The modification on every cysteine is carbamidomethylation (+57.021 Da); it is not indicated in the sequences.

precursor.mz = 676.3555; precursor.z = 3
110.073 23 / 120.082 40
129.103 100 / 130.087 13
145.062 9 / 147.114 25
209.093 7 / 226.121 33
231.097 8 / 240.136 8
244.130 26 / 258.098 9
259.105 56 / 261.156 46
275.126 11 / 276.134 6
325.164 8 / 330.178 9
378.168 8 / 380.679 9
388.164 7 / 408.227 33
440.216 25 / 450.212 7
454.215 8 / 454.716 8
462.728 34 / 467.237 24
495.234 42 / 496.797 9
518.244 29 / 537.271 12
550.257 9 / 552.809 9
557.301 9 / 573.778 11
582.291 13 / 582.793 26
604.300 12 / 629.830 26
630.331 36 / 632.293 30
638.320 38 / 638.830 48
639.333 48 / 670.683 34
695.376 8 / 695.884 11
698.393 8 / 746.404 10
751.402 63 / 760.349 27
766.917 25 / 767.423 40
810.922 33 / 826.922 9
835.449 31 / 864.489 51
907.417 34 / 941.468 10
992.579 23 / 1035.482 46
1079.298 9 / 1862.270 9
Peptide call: SGNVHHQFQKLLTEFNK - 0.99
Elemental formula: C91H139N27O26
Calculated monoisotopic mass: 2026.0385 Da
Bonds covered: 15 of 16
Residues whose order the peaks leave open: S1-G2
Ion assignments:
110.073 23 = immonium H / 120.082 40 = immonium F
129.103 100 = y1-H2O+ / 130.087 13 = y1-NH3+
145.062 9 = b2+ / 147.114 25 = y1+
209.093 7 = ? / 226.121 33 = ?
231.097 8 = internal-TE / 240.136 8 = ?
244.130 26 = y2-NH3+ / 258.098 9 = ?
259.105 56 = b3+ / 261.156 46 = y2+
275.126 11 = internal-HH / 276.134 6 = internal-QF
325.164 8 = ? / 330.178 9 = ?
378.168 8 = internal-TEF / 380.679 9 = b7++
388.164 7 = ? / 408.227 33 = y3+
440.216 25 = ? / 450.212 7 = ?
454.215 8 = b8++ / 454.716 8 = b8++ M+1
462.728 34 = ? / 467.237 24 = a5+
495.234 42 = b5+ / 496.797 9 = y8++
518.244 29 = b9++ / 537.271 12 = y4+
550.257 9 = internal-HHQF / 552.809 9 = ?
557.301 9 = ? / 573.778 11 = b10-NH3++
582.291 13 = b10++ / 582.793 26 = ?
604.300 12 = a6+ / 629.830 26 = b11-H2O++
630.331 36 = b11-NH3++ / 632.293 30 = b6+
638.320 38 = y5+ / 638.830 48 = b11++
639.333 48 = b11++ M+1 / 670.683 34 = prec-NH3+++
695.376 8 = b12++ / 695.884 11 = b12++ M+1
698.393 8 = y11++ / 746.404 10 = ?
751.402 63 = y6+ / 760.349 27 = b7+
766.917 25 = y12++ / 767.423 40 = y12++ M+1
810.922 33 = ? / 826.922 9 = ?
835.449 31 = y13++ / 864.489 51 = y7+
907.417 34 = b8+ / 941.468 10 = ?
992.579 23 = y8+ / 1035.482 46 = b9+
1079.298 9 = ? / 1862.270 9 = ?

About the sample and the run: Organism(s): Homo sapiens. Enzyme used for proteolysis: trypsin. Tandem mass spectra were obtained by HCD.